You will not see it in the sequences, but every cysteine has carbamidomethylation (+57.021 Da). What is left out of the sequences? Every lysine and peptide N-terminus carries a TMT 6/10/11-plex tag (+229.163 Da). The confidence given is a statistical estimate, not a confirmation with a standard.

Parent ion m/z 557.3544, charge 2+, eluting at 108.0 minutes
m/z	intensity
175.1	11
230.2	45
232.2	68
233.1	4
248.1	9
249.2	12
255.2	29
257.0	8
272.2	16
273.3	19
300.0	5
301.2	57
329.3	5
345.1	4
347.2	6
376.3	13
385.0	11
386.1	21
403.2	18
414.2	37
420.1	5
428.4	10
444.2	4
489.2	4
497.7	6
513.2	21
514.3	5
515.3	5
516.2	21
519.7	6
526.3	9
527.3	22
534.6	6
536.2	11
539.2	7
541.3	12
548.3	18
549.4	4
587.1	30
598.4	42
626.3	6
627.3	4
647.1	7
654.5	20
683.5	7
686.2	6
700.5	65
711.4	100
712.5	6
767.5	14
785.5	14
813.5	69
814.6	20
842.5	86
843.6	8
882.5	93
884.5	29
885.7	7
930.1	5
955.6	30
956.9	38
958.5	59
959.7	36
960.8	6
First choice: AIIALMPR
Certainty: 99%
Modified residues: only the fixed ones
Calculated mass: 1112.6943 Da
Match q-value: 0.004
Organism: Paratrimastix pyriformis
Precursor neutral mass: 1112.694 Da
Peptide ends: one end was not made by the enzyme
Residues the ladder does not order: none
Labelled peaks: {"175.1": "y1", "272.2": "y2", "403.2": "y3", "516.2": "y4", "700.5": "y6", "813.5": "y7", "301.2": "b1", "414.2": "b2", "527.3": "b3", "598.4": "b4", "711.4": "b5", "842.5": "b6", "255.2": "y2-NH3", "273.3": "a1", "386.1": "y3-NH3 or a2", "548.3": "precursor-H2O^2+", "712.5": "b5 13C", "814.6": "y7 13C", "843.6": "b6 13C"}

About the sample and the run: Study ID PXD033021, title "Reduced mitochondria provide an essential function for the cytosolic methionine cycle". Sample origin: Paratrimastix pyriformis. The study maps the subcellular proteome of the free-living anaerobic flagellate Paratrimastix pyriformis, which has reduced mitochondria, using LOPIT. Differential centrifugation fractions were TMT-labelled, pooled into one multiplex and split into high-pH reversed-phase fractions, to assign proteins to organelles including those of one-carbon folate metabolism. Recorded for this sample: material: cells; tmt channels: differential centrifugation subcellular fractions (LOPIT). The enzyme used for digestion was trypsin. Setup: Orbitrap Fusion, CID. Fragment m/z values are accurate only to about 0.5.